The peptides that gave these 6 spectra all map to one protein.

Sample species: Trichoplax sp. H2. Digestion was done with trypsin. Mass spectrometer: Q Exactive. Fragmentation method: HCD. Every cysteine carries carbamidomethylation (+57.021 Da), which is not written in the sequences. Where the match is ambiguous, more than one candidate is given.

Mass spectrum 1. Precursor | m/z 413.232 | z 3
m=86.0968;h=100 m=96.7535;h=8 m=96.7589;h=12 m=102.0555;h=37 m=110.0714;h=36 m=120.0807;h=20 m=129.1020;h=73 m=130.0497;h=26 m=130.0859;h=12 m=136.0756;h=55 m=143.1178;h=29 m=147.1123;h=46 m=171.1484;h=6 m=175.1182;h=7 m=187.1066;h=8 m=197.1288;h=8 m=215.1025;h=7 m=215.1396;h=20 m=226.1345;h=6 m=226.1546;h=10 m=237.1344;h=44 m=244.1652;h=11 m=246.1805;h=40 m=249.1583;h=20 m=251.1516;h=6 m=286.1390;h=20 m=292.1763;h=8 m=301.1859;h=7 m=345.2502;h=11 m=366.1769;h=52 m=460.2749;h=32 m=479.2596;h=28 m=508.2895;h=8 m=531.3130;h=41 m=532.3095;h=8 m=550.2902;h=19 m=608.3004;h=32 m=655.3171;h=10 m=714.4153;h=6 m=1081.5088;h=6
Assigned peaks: {"imm. L/I": 86.0968, "imm. E": 102.0555, "imm. H": 110.0714, "y1-H2O+": 129.1020, "y1-NH3+": 130.0859, "y1+": 147.1123, "int. DV-CO": 187.1066, "int. DV": 215.1025, "b2+": 237.1344, "y2+": 246.1805, "int. VAD": 286.1390, "y3+": 345.2502, "b3+": 366.1769, "y4+": 460.2749, "b4+": 479.2596, "y5+": 531.3130, "b5+": 608.3004}
Candidates, best first:
1. VHELEVADVVK (confidence 0.99)

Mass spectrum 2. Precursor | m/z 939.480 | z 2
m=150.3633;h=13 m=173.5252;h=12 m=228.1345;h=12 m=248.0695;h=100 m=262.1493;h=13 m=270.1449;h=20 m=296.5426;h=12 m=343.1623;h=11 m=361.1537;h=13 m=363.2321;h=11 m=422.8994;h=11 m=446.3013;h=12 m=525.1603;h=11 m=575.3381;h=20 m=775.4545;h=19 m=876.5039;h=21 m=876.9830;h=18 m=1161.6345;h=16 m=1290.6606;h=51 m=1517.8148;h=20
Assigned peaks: {"int. IN": 228.1345, "b2+": 248.0695, "b3+": 361.1537, "y4+": 446.3013, "y5+": 575.3381, "y7+": 775.4545, "y8+": 876.5039, "y11+": 1161.6345, "y14+": 1517.8148}
Candidates, best first:
1. SCINIEDAVTSIESVLK (confidence 0.99)

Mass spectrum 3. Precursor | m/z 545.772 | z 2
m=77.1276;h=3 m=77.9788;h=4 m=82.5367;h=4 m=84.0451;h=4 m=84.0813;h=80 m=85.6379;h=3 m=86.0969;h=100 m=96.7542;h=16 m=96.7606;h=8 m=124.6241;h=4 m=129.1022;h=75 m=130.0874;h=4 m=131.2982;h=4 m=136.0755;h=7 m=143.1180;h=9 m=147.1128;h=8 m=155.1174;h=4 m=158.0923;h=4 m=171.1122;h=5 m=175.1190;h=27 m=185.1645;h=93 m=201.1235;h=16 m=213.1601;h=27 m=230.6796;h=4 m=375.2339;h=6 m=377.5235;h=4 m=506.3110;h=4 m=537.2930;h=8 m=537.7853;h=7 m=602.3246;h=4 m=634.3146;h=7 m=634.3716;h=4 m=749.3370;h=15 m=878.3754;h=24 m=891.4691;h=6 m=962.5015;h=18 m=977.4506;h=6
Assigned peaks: {"imm. E-H2O": 84.0451, "imm. L/I": 86.0969, "y1-NH3+": 158.0923, "y1+": 175.1190, "a2+": 185.1645, "int. VT": 201.1235, "b2+": 213.1601, "y3+": 375.2339, "y6+": 634.3146, "y7+": 749.3370, "y8+": 878.3754, "y9+": 977.4506}
Candidates, best first:
1. IVEDGSDVTR (confidence 0.99)

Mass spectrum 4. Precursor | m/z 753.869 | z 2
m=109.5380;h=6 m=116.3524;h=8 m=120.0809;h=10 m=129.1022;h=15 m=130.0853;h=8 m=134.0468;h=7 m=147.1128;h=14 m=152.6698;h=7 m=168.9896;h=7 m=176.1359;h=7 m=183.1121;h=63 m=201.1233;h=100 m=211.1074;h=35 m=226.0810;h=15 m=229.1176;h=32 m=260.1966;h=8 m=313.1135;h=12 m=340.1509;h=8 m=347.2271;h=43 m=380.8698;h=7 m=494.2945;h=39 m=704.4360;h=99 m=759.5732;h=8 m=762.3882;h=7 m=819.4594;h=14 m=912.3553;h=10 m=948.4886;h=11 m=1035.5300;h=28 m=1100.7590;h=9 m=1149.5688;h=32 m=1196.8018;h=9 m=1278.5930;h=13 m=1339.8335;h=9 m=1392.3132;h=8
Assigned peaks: {"imm. F": 120.0809, "y1-H2O+": 129.1022, "y1-NH3+": 130.0853, "y1+": 147.1128, "a2+": 201.1233, "b2-H2O+": 211.1074, "b2+": 229.1176, "y2+": 260.1966, "b3-H2O+": 340.1509, "y3+": 347.2271, "y4+": 494.2945, "y6+": 704.4360, "y7+": 819.4594, "y8+": 948.4886, "y9+": 1035.5300, "y10+": 1149.5688}
Candidates, best first:
1. EVENSEDPIFSLK (confidence 0.99)

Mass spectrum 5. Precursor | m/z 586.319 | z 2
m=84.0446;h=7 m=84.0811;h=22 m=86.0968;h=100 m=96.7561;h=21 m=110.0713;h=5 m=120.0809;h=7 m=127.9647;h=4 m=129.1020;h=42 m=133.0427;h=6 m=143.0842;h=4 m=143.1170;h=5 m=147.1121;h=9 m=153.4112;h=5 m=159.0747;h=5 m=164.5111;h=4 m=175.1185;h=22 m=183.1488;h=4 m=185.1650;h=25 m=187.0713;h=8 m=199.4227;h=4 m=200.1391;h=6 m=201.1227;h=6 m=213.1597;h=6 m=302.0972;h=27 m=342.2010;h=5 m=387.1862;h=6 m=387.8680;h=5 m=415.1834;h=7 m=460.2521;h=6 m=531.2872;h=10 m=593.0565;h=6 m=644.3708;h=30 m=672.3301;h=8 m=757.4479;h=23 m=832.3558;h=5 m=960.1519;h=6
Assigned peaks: {"imm. E-H2O": 84.0446, "imm. L/I": 86.0968, "a2+": 159.0747, "y1+": 175.1185, "b2+": 187.0713, "b3+": 302.0972, "int. DLL": 342.2010, "a4+": 387.1862, "b4+": 415.1834, "y4+": 531.2872, "y5+": 644.3708, "y6+": 757.4479}
Candidates, best first:
1. ADDLLIELNR (confidence 0.99)

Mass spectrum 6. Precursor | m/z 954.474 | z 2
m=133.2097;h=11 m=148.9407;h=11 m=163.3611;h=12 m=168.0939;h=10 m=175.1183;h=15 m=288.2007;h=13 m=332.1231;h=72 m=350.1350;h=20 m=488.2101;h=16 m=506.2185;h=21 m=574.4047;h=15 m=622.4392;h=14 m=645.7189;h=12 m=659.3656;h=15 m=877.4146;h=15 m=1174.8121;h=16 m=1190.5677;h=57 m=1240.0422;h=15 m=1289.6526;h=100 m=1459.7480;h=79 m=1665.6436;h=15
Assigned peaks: {"y1+": 175.1183, "y2+": 288.2007, "b3-H2O+": 332.1231, "b3+": 350.1350, "b5-H2O+": 488.2101, "b5+": 506.2185, "y5+": 659.3656, "y9+": 1190.5677, "y10+": 1289.6526, "y12+": 1459.7480}
Candidates, best first:
1. DSFVGIVCEELEEIIR (confidence 0.99)

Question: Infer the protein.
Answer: Vinculin (TRIADDRAFT_52110, B3RLT1, Trichoplax adhaerens).

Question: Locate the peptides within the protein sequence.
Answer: ADDLLIELNR (178-187), SCINIEDAVTSIESVLK (193-209), DSFVGIVCEELEEIIR (226-241), EVENSEDPIFSLK (534-546), VHELEVADVVK (614-624), IVEDGSDVTR (741-750).

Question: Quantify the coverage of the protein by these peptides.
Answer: That is 77 of 871 residues, so 9%.